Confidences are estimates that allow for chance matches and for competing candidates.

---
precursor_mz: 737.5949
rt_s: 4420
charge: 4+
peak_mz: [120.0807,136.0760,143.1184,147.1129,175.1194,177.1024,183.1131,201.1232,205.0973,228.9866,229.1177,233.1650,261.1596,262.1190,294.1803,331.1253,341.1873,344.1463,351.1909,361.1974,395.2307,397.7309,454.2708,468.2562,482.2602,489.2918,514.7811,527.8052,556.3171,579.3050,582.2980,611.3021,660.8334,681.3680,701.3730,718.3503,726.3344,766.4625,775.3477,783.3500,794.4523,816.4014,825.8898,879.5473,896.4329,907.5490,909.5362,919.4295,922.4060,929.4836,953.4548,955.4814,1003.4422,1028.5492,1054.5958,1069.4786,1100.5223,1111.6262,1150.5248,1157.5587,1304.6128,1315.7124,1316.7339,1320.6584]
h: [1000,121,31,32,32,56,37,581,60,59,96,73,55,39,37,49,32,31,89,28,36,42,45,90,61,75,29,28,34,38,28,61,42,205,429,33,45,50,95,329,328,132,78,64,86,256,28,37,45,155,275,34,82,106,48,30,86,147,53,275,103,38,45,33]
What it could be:
* DLDM[+15.9949]NRLEFFTNDYEVLDPDK[+27.9949]WK: 30%
Neutral mass: 2946.350 Da
Labelled peaks:
- 147.11: y_1
- 489.29: y_3
- 701.37: y_5
- 351.19: y_5^2
- 816.40: y_6
- 929.48: y_7
- 1028.55: y_8
- 514.78: y_8^2
- 579.31: y_9^2
- 1320.66: y_10
- 660.83: y_10^2
- 718.35: y_11^2
- 775.35: y_12^2
- 825.89: y_13^2
- 229.12: b_2
- 344.15: b_3
- 1003.44: b_8
- 1150.52: b_9
- 201.12: a_2
- 331.13: int. TND
- 120.08: immonium F
- 136.08: immonium Y

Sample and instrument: The sample: organism: Metallosphaera javensis and Candidatus Micrarchaeota ARM-1; material: whole cells; treatment: co-culture with symbiont ARM-1. Proteolysis was carried out with trypsin. The peptide ions were fragmented by HCD; the mass spectrometer was Orbitrap Exploris 480.